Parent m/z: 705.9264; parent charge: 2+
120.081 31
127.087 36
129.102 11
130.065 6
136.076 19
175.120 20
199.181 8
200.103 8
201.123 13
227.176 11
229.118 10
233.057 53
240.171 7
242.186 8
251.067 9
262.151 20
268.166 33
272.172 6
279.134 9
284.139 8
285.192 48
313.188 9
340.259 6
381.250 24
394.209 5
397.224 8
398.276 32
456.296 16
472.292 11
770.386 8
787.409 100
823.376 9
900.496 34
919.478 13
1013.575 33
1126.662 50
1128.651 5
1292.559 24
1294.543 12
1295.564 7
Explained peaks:
y1 +R	175.12
y2 +S	262.15
y6	787.41
y6^2+	394.21
y7 +L	900.50
y8 +L	1013.58
y9 +L	1126.66
b2 +LK[+43.0058]	285.19
b3 +L	398.28
y6-17	770.39
b2-17	268.17
b3-17	381.25
internal LL-28	199.18
internal LL	227.18
internal PW	284.14
internal LLL	340.26
internal LPW	397.22
Ranking: {"LK[+43.0058]LLLPWLESR": 0.90}
Formula: C67H111N17O16 | Calculated monoisotopic mass: 1409.8395 Da | Share of listed intensity explained: 58% | Protein: Clathrin heavy chain (PTSG_02909, F2U3P4) | Protein's organism: Salpingoeca rosetta | Residues whose order the peaks leave open: L1-K2, P6-E9

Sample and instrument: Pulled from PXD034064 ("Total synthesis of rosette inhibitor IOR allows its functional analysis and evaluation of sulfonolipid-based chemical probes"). Photoaffinity probe (7.5 µM) labelling with UV crosslinking, then click chemistry to biotin-TAMRA. Streptavidin enrichment with on-bead trypsin/Lys-C digestion, or in-gel digestion. Nano-LC on a 50 cm C18 column, DDA on Q Exactive Plus/HF. enzyme=trypsin.